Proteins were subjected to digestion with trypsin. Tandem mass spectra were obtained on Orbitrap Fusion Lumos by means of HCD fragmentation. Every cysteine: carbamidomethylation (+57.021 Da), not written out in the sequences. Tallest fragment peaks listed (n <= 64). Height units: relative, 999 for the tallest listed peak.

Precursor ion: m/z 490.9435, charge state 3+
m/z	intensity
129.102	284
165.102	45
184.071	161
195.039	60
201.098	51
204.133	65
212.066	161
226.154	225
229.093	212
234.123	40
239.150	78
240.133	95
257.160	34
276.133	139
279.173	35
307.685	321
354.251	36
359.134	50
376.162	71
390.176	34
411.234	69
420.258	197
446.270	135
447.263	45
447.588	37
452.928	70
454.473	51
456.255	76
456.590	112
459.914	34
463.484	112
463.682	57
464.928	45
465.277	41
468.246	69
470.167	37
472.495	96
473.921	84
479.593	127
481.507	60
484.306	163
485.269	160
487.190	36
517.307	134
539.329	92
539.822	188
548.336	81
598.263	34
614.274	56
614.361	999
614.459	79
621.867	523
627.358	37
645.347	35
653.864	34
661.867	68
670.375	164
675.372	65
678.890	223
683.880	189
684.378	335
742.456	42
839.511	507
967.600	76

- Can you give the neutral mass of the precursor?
  Taking the proton mass 1.00728 off the m/z and then multiplying by 3 gives 1469.809 Da.

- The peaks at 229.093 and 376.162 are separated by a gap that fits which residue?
  Difference 147.069, in line with phenylalanine (F) (residue mass 147.068).

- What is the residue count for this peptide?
  A total of 12 residues.

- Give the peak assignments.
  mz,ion
129.102,y1-H2O
201.098,a2
204.133,y2
212.066,b2-NH3
226.154,int(KP)
229.093,b2
257.160,int(QK)
276.133,int(FQ)
307.685,y5++
354.251,int(KPK)
359.134,b3-NH3
376.162,b3
390.176,int(NFQ)
411.234,int(PAK[GG])
420.258,y7++
446.270,y3
452.928,y11+++
484.306,y8++
485.269,precursor-NH3+++
487.190,b4-NH3
517.307,y4
539.329,int(KPAK[GG])
539.822,y9-NH3++
548.336,y9++
614.361,y5
621.867,y10++
670.375,y11-NH3++
678.890,y11++
742.456,y6
839.511,y7
967.600,y8

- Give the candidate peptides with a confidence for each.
  NNFQKPKPAK[GG]GK, 95%